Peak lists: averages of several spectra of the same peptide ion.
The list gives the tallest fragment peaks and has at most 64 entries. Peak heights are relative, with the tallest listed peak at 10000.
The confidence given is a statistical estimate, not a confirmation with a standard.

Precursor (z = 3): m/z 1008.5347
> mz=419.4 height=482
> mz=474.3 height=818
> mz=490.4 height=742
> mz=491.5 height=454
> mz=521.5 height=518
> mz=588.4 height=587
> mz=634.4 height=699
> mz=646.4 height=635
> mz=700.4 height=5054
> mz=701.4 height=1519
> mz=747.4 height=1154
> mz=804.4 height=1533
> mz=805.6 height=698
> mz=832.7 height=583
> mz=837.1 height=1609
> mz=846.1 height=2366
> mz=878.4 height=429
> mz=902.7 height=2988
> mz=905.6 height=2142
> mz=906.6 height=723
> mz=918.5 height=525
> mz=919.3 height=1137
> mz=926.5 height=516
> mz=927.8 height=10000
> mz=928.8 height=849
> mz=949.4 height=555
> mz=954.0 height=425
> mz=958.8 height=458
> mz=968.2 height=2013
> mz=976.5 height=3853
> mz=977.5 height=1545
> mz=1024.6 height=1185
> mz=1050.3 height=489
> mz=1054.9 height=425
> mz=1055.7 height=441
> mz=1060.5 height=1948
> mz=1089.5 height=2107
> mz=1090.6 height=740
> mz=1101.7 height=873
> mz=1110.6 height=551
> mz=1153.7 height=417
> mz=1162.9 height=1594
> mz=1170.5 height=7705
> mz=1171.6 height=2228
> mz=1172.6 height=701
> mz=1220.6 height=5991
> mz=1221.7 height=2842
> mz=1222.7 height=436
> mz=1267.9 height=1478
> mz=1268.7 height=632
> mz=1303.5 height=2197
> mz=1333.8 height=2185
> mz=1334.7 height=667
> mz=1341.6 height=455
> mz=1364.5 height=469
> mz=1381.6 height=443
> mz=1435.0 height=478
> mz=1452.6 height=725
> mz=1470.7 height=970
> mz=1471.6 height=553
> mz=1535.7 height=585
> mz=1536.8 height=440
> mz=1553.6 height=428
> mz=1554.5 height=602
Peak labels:
419.4: y3 +PFR
490.4: y4 +A
646.4: y6 +GV
747.4: y7 +T
804.4: y8 +G
905.6: y9 +T
976.5: y10 +A
1089.5: y11 +I
1220.6: y12 +M
1333.8: y13 +I
1470.7: y14 +H
927.8: y18(2+)
1162.9: y22(2+)
474.3: b2 +(tmt)-IM
700.4: b4 +LL
926.5: b6 +PE
1055.7: b7 +E
1170.5: b8 +D
1381.6: b10 +PN
1452.6: b11 +A
846.1: b13(2+) +TH
902.7: b14(2+) +I
968.2: b15(2+) +M
1024.6: b16(2+) +I
1060.5: b17(2+) +A
1110.6: b18(2+) +T
1267.9: b22(2+)
1303.5: b23(2+) +A
918.5: y18-H2O(2+)
1535.7: b12-H2O
837.1: b13-H2O(2+)
1101.7: b18-H2O(2+)
701.4: b4 M+1
805.6: y8 M+1
906.6: y9 M+1
977.5: y10 M+1
1090.6: y11 M+1
1171.6: b8 M+1
1221.7: y12 M+1
1334.7: y13 M+1
1471.6: y14 M+1
Putative peptide: (tmt)-IMLLPEEDPNATHIMIATGTGVAPFR
Chance of being right: 99%
Mods: a TMT 6/10/11-plex tag on the N-terminus
Chemical formula: C132[13C]4H220N33[15N]O39S2
Theoretical neutral mass: 3022.5823 Da
Intensity explained: 86%
Bond coverage: 18 of 25

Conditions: Sample organism: Zea mays. MS2 fragmentation method: CID. Fragment masses are of low resolution, good to about 0.5 m/z.